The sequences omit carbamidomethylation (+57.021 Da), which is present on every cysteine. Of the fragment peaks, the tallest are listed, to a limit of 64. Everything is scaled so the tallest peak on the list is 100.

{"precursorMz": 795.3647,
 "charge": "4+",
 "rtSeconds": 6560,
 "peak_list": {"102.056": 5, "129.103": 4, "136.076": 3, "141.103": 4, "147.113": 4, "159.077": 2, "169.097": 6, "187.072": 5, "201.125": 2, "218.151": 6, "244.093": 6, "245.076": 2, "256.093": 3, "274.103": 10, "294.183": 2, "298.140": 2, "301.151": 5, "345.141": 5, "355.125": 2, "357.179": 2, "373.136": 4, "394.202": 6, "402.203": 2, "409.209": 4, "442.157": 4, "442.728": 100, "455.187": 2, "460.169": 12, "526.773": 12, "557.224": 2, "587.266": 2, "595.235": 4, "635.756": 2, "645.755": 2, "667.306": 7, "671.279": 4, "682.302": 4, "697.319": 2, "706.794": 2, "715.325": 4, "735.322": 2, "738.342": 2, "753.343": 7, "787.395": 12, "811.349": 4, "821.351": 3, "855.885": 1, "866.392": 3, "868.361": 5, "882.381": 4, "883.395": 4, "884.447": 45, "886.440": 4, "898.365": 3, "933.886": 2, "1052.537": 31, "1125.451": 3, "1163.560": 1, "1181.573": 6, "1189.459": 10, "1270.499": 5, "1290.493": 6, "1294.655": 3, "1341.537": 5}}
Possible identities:
1. GEGESPPVN[+0.9840]GTDEAAGATGDAIEPAPPSQGAEAK [probable, 90%]
Chemical formula: C131H204N36O56
Precursor error: +2.4 ppm
Share of listed intensity explained: 79%
Bonds covered: 16 of 33
Order taken from the database: G1-E2, P7-V8, G10-E13, A15-A21, P24-A25, P27-E32
Fragment annotation:
102.056,immonium E
129.103,y1-H2O+
141.103,internal PA-CO
147.113,y1+
159.077,a2+
169.097,internal PA
187.072,b2+
201.125,y2-NH3+
218.151,y2+
244.093,b3+
245.076,internal DE
256.093,internal GES-H2O
274.103,internal GES
294.183,internal PPV
298.140,internal EPA
301.151,internal AGAT
345.141,a4+
355.125,b4-H2O+
357.179,internal GDAI
373.136,b4+
394.202,y8++
409.209,internal PPVN[+0.9840]
442.157,b5-H2O+
442.728,y9++
460.169,b5+
526.773,y11++
557.224,b6+
753.343,b8+
787.395,y8+
868.361,b9+
884.447,y9+
1052.537,y11+
1163.560,y12-H2O+
1181.573,y12+
1270.499,b13+
1294.655,y13+
1341.537,b14+

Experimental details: Biological source: Homo sapiens. The digestion used trypsin. Fragmentation type: HCD.